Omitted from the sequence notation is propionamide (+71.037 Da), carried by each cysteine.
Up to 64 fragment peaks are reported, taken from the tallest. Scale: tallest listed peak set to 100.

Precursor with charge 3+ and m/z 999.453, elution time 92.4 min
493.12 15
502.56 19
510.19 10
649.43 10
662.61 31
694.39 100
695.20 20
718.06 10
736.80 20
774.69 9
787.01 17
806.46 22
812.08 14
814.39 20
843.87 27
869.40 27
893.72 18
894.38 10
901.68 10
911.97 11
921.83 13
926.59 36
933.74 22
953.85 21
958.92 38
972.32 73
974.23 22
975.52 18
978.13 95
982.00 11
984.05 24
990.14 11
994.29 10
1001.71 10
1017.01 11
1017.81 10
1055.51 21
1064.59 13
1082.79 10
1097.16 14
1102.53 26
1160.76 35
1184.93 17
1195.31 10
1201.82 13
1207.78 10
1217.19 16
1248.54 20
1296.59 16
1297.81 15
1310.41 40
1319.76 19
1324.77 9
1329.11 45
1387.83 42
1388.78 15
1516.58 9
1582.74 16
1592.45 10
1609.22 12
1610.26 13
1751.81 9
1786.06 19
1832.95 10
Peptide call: YAEEALKYNLDGLEPM(ox)EDYEEHPPK - 0.90
Formula: C133H194N30O47S
Theoretical neutral mass: 2995.3433 Da
Cleavages seen: 7 of 24
Protein: Ribosome hibernation promoting factor (raiA, A0A4P9CE77)
Protein positions: 96-120
Organism: Eubacterium maltosivorans
Precursor neutral mass: 2995.337 Da
Order taken from the database: Y1-A2, E3-A5, K7-N9, G12-E14, P15-K25
Fragment annotation: y11+ = 1387.83, y11++ = 694.39, y14++ = 843.87, y15++ = 901.68, y19++ = 1160.76, y20++ = 1217.19, y20+++ = 812.08, y23+++ = 921.83, b9+ = 1082.79, b9-H2O+ = 1064.59, b22-H2O++ = 1319.76, y11+ M+1 = 1388.78

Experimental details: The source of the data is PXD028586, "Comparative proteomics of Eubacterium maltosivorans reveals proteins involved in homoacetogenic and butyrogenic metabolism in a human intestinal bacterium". Sample source (organism): Eubacterium maltosivorans. Recorded for this sample: material: cells; time: late exponential phase. Protease for the digest: trypsin. MS/MS on LTQ Orbitrap, fragmentation by CID. Low-resolution MS/MS; allow 0.5 m/z on fragment masses.